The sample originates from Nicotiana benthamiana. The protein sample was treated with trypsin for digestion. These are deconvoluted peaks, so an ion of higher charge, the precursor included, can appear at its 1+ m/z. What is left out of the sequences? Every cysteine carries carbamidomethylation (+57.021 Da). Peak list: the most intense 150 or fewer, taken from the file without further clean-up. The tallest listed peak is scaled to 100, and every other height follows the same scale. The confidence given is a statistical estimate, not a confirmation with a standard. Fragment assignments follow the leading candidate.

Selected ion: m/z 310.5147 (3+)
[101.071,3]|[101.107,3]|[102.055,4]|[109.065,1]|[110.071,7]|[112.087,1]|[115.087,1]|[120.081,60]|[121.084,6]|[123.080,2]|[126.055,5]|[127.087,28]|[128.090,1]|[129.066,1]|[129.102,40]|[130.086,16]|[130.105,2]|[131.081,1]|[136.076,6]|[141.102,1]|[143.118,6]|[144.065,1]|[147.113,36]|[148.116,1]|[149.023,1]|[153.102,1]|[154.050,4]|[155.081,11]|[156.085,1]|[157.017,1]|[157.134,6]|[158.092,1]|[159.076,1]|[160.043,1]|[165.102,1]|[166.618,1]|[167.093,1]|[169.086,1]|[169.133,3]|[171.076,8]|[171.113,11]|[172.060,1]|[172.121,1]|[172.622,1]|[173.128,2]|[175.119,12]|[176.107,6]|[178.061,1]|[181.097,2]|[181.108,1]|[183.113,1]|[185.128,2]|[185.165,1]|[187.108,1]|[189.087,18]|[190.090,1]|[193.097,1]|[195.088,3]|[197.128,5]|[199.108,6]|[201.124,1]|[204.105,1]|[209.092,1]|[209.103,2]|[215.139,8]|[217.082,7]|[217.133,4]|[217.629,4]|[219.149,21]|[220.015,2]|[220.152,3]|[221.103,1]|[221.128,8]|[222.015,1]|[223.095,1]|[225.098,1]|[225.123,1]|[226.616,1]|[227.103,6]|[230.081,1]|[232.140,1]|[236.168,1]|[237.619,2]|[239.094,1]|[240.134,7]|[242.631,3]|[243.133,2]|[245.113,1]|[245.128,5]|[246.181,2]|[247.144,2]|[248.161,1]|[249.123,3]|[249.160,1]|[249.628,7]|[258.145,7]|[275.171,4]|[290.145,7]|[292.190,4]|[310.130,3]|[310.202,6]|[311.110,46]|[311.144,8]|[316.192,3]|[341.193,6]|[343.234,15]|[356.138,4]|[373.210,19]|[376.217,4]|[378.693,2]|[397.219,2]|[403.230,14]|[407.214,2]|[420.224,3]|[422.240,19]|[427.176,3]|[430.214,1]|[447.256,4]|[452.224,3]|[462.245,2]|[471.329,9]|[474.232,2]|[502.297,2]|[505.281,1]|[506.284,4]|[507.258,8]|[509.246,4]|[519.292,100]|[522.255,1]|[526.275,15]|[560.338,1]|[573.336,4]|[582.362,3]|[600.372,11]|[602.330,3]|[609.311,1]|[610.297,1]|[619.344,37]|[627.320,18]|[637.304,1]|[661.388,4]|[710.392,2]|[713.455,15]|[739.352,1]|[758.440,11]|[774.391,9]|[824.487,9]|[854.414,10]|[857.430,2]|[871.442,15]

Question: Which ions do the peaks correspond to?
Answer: 147.11 = y1 +K | 246.18 = y2 +V | 343.23 = y3 +P | 172.12 = y3(2+) | 471.33 = y4 +K | 236.17 = y4(2+) | 600.37 = y5 +E | 713.46 = y6 +L | 217.08 = b2 +SE | 129.10 = y1-H2O | 130.09 = y1-NH3 | 582.36 = y5-H2O | 824.49 = y7-H2O | 189.09 = a2 | 101.11 = K immonium | 102.06 = E immonium | 130.11 = y1-H2O 13C | 148.12 = y1 13C | 190.09 = a2 13C

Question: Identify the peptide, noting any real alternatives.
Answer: {"SELEKPVK": 0.99}